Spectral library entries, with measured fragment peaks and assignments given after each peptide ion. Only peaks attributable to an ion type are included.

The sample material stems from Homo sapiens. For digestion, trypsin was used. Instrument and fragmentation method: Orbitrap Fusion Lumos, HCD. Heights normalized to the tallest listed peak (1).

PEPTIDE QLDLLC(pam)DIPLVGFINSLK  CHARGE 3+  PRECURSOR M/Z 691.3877
310.212 (0.13) = int. PLV, 470.261 (0.28) = b(4), 544.332 (0.47) = y(10)++, 566.320 (0.24) = b(5)-NH3
574.352 (0.17) = y(5), 583.346 (0.21) = b(5), 721.432 (0.18) = y(6), 757.383 (0.17) = b(6)
778.446 (0.95) = y(7), 872.413 (0.60) = b(7), 877.515 (0.97) = y(8), 967.508 (0.15) = b(8)-H2O
985.497 (0.39) = b(8), 990.612 (0.23) = y(9), 1087.652 (1.00) = y(10)
Confidence in the match: 90%